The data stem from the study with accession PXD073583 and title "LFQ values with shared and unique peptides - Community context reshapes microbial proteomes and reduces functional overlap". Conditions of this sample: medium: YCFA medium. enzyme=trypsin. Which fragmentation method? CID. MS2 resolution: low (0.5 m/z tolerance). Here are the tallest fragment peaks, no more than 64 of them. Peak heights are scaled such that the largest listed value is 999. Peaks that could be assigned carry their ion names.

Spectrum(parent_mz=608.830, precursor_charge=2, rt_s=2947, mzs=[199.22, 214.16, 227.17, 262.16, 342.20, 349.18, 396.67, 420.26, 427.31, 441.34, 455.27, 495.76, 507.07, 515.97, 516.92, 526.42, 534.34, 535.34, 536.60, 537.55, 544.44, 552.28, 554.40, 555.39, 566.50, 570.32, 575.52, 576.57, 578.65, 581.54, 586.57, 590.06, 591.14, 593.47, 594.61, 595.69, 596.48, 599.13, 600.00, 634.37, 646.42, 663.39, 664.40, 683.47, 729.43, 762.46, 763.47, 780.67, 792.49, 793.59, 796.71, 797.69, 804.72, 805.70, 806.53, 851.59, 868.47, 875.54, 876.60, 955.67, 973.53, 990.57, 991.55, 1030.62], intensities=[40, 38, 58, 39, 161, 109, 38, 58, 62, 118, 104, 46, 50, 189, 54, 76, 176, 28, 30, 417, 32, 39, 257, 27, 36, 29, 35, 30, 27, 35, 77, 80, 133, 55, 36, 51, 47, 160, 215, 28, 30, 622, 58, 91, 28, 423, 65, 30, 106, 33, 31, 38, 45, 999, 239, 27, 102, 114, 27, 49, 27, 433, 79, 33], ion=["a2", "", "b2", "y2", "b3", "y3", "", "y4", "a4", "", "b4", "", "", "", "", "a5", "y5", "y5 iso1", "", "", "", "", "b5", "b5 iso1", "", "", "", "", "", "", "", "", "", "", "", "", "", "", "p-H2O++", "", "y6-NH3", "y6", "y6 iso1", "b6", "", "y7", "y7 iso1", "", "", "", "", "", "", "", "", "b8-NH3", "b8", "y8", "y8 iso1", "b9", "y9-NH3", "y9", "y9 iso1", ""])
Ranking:
1. ILDLVENASSR [85%]
2. ILDLVENASDK [15%]
The evidence is split between these peptides.
Elemental formula: C51H89N15O19; Theoretical neutral mass: 1215.6459 Da; Intensity explained: 50%; Bond coverage: 8 of 10; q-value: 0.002; Protein: Cd(2+)-exporting ATPase (SAMN02745229_03157, A0A1M6BFR0); Organism: Butyrivibrio fibrisolvens; Precursor neutral mass: 1215.645 Da; Stretches of unproven order: S10-R11